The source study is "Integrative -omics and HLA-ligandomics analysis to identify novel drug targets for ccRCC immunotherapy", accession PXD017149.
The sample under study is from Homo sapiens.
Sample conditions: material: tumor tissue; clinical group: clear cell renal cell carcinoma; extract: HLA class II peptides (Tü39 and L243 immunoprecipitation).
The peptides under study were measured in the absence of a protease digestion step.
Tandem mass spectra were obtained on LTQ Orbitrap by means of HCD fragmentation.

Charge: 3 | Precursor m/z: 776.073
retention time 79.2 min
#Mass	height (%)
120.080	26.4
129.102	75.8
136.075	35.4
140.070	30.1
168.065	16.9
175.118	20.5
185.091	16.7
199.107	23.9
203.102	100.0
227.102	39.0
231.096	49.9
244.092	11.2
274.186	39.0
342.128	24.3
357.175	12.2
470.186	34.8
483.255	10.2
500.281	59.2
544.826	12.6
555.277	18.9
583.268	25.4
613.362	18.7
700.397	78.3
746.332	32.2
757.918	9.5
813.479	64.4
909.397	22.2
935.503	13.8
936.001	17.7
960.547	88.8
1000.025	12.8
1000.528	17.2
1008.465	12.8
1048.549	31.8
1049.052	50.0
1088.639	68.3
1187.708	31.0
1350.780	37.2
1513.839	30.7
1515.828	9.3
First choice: TEPEDQLYYVKFLSLPEVR (very strong)
Modifications: none
Calculated mass: 2325.1893 Da
Explained intensity: 84%
Cleavages seen: 14 of 18
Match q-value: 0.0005
Source protein: Probable serine carboxypeptidase CPVL (CPVL, Q9H3G5)
Position in protein: 321-339
Species: Homo sapiens
Order taken from the database: T1-E2, D5-L7, P16-E17
Ion assignments: immonium F 120.080; immonium Y 136.075; y1 175.118; int EP-28 199.107; a2 203.102; int EP 227.102; b2 231.096; int DQ 244.092; y2 274.186; int PED 342.128; int DQL 357.175; int PEDQ 470.186; y4-17 483.255; y4 500.281; y9^2 544.826; int PEDQL 583.268; y5 613.362; y6 700.397; int PEDQLY 746.332; y7 813.479; y15^2 935.503; y15^2+i 936.001; y8 960.547; y16^2 1000.025; y16^2+i 1000.528; y17^2 1048.549; y17^2+i 1049.052; y9 1088.639; y10 1187.708; y11 1350.780; y12 1513.839